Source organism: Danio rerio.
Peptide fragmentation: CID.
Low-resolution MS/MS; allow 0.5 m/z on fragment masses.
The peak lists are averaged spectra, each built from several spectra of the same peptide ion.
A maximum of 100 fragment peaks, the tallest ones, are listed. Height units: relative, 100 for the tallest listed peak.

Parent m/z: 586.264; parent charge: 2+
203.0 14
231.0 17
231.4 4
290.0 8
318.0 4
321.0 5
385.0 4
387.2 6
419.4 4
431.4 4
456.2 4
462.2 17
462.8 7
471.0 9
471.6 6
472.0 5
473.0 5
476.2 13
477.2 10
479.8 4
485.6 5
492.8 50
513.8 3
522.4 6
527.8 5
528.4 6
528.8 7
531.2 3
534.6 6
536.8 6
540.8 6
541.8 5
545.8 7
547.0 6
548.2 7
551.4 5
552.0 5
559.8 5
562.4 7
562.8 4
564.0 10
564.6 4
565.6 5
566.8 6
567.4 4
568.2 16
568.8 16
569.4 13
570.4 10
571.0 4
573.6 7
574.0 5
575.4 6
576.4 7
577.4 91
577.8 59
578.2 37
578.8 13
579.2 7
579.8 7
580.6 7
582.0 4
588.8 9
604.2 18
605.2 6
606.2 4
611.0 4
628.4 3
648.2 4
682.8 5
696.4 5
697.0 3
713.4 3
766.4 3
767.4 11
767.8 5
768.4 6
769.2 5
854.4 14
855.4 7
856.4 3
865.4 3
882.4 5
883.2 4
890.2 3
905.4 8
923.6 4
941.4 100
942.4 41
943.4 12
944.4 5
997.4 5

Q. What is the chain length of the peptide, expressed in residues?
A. Its length is 9 residues.

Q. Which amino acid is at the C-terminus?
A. R, that is, arginine.

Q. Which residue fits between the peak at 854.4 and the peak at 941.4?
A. Spacing 87.0 -> serine (S), residue mass 87.0.

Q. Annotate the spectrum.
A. y3 at 476.2 | y4 at 604.2 | y5 at 767.4 | y6 at 854.4 | y7 at 941.4 | b2 at 231.0 | b3 at 318.0 | b5 at 568.2 | b6 at 696.4 | b7 at 882.4 | b8 at 997.4 | y7-H2O(2+) at 462.2 | b4-H2O at 387.2 | b7-NH3 at 865.4 | a2 at 203.0 | y2 or a3 at 290.0 | p-H2O(2+) at 577.4 | y4 13C at 605.2 | y6 13C at 855.4 | y7 13C at 942.4

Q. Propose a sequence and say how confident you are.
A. VMSSYQWDR (99%)

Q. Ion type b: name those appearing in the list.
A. b2, b3, b5, b6, b7 and b8.